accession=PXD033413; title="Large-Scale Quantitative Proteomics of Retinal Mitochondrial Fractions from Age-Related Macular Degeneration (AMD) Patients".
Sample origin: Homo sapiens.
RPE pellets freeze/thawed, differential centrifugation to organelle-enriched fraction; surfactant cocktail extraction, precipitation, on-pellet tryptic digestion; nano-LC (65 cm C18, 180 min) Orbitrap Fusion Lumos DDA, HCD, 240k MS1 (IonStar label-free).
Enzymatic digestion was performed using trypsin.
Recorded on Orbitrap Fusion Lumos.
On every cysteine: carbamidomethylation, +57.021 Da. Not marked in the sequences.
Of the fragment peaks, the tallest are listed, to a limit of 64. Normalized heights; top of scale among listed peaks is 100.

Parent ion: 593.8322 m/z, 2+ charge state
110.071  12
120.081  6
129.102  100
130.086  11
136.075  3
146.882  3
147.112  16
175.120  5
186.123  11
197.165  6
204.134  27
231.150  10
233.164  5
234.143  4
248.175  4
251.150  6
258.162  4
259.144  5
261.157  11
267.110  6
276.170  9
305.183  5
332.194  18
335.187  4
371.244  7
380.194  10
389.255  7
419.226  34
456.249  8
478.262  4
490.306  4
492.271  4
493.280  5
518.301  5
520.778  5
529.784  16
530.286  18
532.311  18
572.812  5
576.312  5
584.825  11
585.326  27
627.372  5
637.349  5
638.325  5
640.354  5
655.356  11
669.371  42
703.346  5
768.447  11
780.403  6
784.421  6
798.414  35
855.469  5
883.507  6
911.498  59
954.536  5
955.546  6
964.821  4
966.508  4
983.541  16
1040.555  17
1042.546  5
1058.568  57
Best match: KFLEHLSGAGK
P(correct): 99%
Competing matches: nothing close
Modifications: none
Calculated mass: 1185.6506 Da
Precursor error: -0.6 ppm
Backbone bonds with an ion: 9 of 10
From protein: ATP-dependent 6-phosphofructokinase, platelet type (PFKP, Q01813)
Location: 15-25
Protein's organism: Homo sapiens
Order taken from the database: G8-A9
Annotated peaks:
y1-H2O: 129.102
y9: 911.498
y10: 1058.568
y7: 669.371
y8: 798.414
y5: 419.226
parent-NH3²⁺: 585.326
y2: 204.134
y6: 532.311
y10²⁺ 13C: 530.286
y4: 332.194
b10: 1040.555
y10²⁺: 529.784
y1: 147.112
b9: 983.541
immonium H: 110.071
parent-H2O²⁺: 584.825
b6: 768.447
b5: 655.356
y2-H2O: 186.123
y1-NH3: 130.086
int(LEH): 380.194
b2: 276.170
y9²⁺: 456.249
b3: 389.255
b3-H2O: 371.244
int(HL): 251.150
immonium F: 120.081
int(EH): 267.110
y8-H2O: 780.403
b7: 855.469
b2-NH3: 259.144
b5-NH3: 638.325
b5-H2O: 637.349
b4: 518.301
b10²⁺: 520.778
int(LEHL): 493.280
b2-H2O: 258.162
b9-NH3: 966.508
b9²⁺: 492.271
y7²⁺: 335.187
a2: 248.175
a4: 490.306